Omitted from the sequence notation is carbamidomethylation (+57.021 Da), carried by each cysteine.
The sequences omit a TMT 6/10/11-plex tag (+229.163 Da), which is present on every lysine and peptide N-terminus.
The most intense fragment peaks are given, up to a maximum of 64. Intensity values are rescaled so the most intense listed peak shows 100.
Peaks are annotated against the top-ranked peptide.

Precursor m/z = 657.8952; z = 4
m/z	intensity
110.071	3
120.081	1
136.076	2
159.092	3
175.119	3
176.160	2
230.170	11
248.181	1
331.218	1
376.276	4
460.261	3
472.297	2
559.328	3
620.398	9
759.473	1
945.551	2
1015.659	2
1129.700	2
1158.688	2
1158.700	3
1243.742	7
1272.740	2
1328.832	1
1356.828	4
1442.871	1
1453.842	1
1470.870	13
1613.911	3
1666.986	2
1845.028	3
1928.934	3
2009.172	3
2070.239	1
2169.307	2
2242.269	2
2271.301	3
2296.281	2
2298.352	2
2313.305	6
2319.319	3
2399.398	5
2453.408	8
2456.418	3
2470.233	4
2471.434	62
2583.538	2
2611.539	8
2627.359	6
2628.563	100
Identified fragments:
y_1: 376.276
y_3: 620.398
y_7: 1158.700
y_8: 1272.740
y_11: 1613.911
y_13: 2070.239
y_14: 2169.307
y_15: 2298.352
b_1: 331.218
b_2: 460.261
b_3: 559.328
b_5: 1015.659
b_6: 1129.700
b_7: 1243.742
b_8: 1356.828
b_9: 1470.870
b_11: 1666.986
b_13: 2009.172
y_4-NH3: 759.473
y_5-NH3: 945.551
b_9-NH3: 1453.842
a_8: 1328.832
a_9: 1442.871
precursor: 2628.563
imm F: 120.081
imm W: 159.092
tag ion: 230.170
Call: TEVVKNNLNPVWRPFK - confident
PTMs: only the fixed ones | Precursor error: -0.1 ppm | Cleavages seen: 11 of 15 | Protein: Copine-3 (CPNE3, O75131) | Position in protein: 180-195 | Taxon: Homo sapiens | Precursor neutral mass: 2627.552 Da | Residues whose order the peaks leave open: V4-K5, P10-V11, W12-R13, P14-F15

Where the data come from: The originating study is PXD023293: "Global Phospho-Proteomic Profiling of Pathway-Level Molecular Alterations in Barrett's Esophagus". Derived from Homo sapiens. Conditions of this sample: material: esophageal biopsy; multiplexed: Barrett's esophagus, paired adjacent normal and non-Barrett's control biopsies. The digesting enzyme was trypsin. Note that the instrument was Q Exactive HF-X. Processing: isotope clusters collapsed and converted to charge 1; other peaks left as measured.